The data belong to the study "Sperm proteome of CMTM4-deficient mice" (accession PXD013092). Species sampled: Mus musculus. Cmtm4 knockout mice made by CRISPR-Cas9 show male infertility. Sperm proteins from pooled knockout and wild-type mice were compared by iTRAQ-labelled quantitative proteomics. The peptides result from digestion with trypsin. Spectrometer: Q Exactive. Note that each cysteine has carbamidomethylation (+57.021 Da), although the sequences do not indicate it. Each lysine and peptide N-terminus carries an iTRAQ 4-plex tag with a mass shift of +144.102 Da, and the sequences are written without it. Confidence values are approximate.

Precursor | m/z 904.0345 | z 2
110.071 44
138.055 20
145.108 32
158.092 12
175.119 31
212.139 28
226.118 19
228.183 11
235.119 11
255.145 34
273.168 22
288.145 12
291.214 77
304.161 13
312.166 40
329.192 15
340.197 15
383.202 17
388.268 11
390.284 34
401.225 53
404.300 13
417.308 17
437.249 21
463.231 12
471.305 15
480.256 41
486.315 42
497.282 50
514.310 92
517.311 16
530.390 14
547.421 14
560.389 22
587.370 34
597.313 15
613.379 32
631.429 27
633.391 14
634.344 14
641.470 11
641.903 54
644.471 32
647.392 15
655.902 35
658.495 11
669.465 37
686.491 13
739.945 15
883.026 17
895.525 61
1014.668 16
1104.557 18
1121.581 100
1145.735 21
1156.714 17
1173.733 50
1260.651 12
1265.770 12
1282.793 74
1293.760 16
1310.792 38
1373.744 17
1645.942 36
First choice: KLRPLYNHPAGPR - 0.99
Modified residues: only the fixed ones
Chemical formula: C77[13C]6H135N25[15N]2O18
Theoretical neutral mass: 1806.0620 Da
Explained intensity: 55%
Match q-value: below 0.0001
Protein match: Mitochondrial pyruvate carrier 2 (Mpc2, Q9D023)
Precursor neutral mass: 1806.054 Da
Stretches of unproven order: P4-N7, P9-A10, G11-P12
Peak annotations: {"y1+": 175.119, "y3+": 329.192, "y5+": 497.282, "y6+": 634.344, "y10+": 1121.581, "b1+": 417.308, "b2+": 530.390, "b3+": 686.491, "b7+": 1173.733, "b7++": 587.370, "b8+": 1310.792, "b8++": 655.902, "b10++": 739.945, "y1-NH3+": 158.092, "y2-NH3+": 255.145, "y3-NH3+": 312.166, "y4-NH3+": 383.202, "y5-NH3+": 480.256, "y10-NH3+": 1104.557, "y11-NH3+": 1260.651, "y12-NH3+": 1373.744, "b3-NH3+": 669.465, "b7-NH3+": 1156.714, "b8-NH3+": 1293.760, "b8-NH3++": 647.392, "a3+": 658.495, "a7+": 1145.735, "a8+": 1282.793, "precursor-NH3++": 895.525, "int. PAG": 226.118, "int. HP": 235.119, "imm H": 110.071, "tag ion": 145.108}